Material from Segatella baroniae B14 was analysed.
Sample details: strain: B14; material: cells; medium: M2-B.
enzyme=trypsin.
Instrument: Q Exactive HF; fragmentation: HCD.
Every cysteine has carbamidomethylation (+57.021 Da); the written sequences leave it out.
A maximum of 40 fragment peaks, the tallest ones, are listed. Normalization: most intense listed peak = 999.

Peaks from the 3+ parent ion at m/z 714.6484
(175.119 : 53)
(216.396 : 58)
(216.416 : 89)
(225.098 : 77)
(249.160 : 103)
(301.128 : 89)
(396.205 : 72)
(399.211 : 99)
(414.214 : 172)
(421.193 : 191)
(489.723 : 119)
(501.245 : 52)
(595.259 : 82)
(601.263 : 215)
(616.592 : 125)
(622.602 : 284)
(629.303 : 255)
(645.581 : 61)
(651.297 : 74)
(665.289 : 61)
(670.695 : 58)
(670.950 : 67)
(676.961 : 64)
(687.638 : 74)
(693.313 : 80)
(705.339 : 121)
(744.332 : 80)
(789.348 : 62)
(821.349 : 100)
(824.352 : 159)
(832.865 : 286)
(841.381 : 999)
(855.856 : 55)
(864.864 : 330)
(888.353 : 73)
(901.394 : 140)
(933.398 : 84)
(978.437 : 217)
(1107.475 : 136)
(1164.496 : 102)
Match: LYHSSNM(ox)SVEHPDTEHSR (99%)
Molecular formula: C88H132N28O33S
Explained intensity: 80%
Backbone bonds with an ion: 10 of 17
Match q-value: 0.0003
Neutral mass: 2140.923 Da
Order taken from the database: L1-Y2, S5-V9, T14-E15, H16-S17
Assigned peaks:
- y7, 841.381
- y15^2, 864.864
- y15-64^2, 832.865
- y16^3, 622.602
- y5, 629.303
- y8, 978.437
- y7^2, 421.193
- b3, 414.214
- y7-17, 824.352
- y16-64^2, 901.394
- y9, 1107.475
- y8^2, 489.723
- a2, 249.160
- b10, 1164.496
- y14^2, 821.349
- y3, 399.211
- YH internal, 301.128
- y16^2, 933.398
- y10-17^2, 595.259
- precursor-64^3, 693.313
- y6, 744.332
- HS internal, 225.098
- b3-18, 396.205
- y14-64^2, 789.348
- y15-18^2, 855.856
- y1, 175.119
- b4, 501.245